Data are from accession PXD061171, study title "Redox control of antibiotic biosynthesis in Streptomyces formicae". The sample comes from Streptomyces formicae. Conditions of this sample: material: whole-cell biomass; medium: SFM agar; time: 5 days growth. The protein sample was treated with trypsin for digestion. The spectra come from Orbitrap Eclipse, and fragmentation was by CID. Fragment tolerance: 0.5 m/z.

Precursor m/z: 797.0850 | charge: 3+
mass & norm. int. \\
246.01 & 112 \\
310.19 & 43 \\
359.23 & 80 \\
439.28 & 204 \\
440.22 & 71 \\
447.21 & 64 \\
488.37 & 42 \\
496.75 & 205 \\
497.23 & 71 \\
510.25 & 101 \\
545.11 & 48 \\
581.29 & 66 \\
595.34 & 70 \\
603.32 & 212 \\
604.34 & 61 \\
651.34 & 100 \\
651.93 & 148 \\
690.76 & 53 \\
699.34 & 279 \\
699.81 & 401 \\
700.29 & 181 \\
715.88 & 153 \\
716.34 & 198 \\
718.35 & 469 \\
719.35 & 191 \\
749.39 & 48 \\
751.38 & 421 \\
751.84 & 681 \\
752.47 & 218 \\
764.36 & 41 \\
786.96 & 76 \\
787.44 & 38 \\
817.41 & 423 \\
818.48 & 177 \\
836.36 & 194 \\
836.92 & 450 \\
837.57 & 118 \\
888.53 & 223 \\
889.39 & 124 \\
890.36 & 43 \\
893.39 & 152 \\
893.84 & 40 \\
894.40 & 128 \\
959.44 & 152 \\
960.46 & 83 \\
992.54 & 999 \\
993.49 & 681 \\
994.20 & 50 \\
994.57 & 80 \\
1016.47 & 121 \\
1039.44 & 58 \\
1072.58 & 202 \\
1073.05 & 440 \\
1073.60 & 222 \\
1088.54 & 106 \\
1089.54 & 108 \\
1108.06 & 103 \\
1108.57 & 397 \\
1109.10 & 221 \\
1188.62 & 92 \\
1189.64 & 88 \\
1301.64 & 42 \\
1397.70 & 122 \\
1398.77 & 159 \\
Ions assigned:
| m/z | ion |
|---|---|
| 359.23 | y3 |
| 488.37 | y4 |
| 603.32 | y5 |
| 718.35 | y6 |
| 817.41 | y7 |
| 888.53 | y8 |
| 959.44 | y9 |
| 1088.54 | y10 |
| 1397.70 | y13 |
| 699.81 | y13^2 |
| 749.39 | y14^2 |
| 764.36 | b5 |
| 893.39 | b6 |
| 447.21 | b6^2 |
| 496.75 | b7^2 |
| 1089.54 | b8 |
| 1188.62 | b9 |
| 1301.64 | b10 |
| 716.34 | b11^2 |
| 751.84 | b12^2 |
| 786.96 | b13^2 |
| 836.92 | b14^2 |
| 893.84 | b15^2 |
| 1016.47 | b17^2 |
| 1072.58 | b18^2 |
| 1108.06 | b19^2 |
| 992.54 | b7 or y19^2 |
| 604.34 | y5 isotope |
| 719.35 | y6 isotope |
| 818.48 | y7 isotope |
| 889.39 | y8 isotope |
| 960.46 | y9 isotope |
| 1189.64 | b9 isotope |
Leading candidate: [+304.2071]-TSGDVEVPVIEAAVDDELAR
Probability: 0.99
Could also be: none close
Chemical formula: C96[13C]7H170N24[15N]2O38; Error: -0.6 ppm; Share of listed intensity explained: 56%; From protein: Zinc protease (KY5_5973, A0A291QH06); Location: 329-348; Order not fixed by the main ion series: T1-V5